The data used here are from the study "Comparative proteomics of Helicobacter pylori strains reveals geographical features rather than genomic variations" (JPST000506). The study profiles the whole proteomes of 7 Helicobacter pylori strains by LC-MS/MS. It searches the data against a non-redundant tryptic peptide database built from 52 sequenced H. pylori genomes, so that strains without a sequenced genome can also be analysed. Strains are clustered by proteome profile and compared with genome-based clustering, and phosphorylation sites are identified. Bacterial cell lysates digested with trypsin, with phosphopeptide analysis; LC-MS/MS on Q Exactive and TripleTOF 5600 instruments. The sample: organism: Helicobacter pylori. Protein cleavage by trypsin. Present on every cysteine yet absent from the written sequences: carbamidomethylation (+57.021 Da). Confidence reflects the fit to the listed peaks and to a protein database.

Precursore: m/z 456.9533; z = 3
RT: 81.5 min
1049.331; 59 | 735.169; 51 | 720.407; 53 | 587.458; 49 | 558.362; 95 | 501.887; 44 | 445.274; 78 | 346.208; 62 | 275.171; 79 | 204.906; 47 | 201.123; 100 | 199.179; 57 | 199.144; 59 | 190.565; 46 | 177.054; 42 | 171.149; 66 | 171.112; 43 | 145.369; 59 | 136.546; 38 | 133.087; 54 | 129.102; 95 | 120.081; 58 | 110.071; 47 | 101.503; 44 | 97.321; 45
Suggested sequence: VVALDLSLLVAGAK - 90%
PTMs: none
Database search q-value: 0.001
Protein's organism: Helicobacter pylori
Precursor neutral mass: 1367.838 Da
Order not fixed by the main ion series: A3-L8, G12-K14
Marked peaks:
275.171  y3
346.208  y4
445.274  y5
558.362  y6
199.144  b2
129.102  y1-H2O
201.123  y2-NH3
171.149  a2